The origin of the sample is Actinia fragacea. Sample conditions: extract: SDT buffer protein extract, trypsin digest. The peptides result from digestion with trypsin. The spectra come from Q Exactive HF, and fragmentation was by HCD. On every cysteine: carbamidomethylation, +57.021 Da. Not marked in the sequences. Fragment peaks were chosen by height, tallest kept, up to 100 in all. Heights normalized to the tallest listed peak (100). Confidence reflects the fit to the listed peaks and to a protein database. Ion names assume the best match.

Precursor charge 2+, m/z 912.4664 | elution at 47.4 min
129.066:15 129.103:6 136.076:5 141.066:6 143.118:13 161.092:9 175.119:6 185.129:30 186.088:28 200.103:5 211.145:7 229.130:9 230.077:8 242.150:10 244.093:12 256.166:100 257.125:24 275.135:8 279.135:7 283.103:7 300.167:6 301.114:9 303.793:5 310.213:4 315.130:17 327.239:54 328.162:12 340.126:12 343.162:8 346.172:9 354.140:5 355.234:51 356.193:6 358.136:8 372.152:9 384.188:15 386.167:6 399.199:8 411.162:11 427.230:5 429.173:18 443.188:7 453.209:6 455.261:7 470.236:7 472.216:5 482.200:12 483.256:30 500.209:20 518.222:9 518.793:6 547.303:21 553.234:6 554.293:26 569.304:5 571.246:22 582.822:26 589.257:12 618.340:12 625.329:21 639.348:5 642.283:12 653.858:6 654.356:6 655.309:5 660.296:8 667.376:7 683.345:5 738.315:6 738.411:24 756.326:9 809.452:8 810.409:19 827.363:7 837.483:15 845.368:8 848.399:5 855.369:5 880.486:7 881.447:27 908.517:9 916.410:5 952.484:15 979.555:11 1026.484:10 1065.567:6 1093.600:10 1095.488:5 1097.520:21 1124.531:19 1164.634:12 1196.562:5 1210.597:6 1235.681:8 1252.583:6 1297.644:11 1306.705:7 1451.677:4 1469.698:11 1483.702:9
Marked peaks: 161.092 -> y2, 275.135 -> y4, 346.172 -> y5, 518.222 -> y7, 589.257 -> y8, 660.296 -> y9, 845.368 -> y12, 916.410 -> y13, 1469.698 -> y20, 185.129 -> b2, 256.166 -> b3, 355.234 -> b4, 667.376 -> b8, 738.411 -> b9, 837.483 -> b10, 908.517 -> b11, 979.555 -> b12, 1093.600 -> b14, 1164.634 -> b15, 1235.681 -> b16, 1306.705 -> b17, 200.103 -> y3-H2O, 257.125 -> y4-H2O, 443.188 -> y6-H2O, 500.209 -> y7-H2O, 571.246 -> y8-H2O, 642.283 -> y9-H2O, 827.363 -> y12-H2O, 1196.562 -> y17-H2O, 1451.677 -> y20-H2O, 327.239 -> a4, 186.088 -> internal GGA, 242.150 -> internal AAV, 244.093 -> internal AGD, 301.114 -> internal GDAG, 315.130 -> internal AAGD, 384.188 -> internal PTGGA, 483.256 -> internal PTGGAV
Interpretation: LAAVPTGGAVAAGGAAAGDAGGAA - 99%
Mods: none
Calculated mass: 1822.9173 Da
Bond coverage: 15 of 23
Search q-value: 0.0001
Specificity: one end was not made by the enzyme
Residues whose order the peaks leave open: L1-A2, P5-G8, G18-D19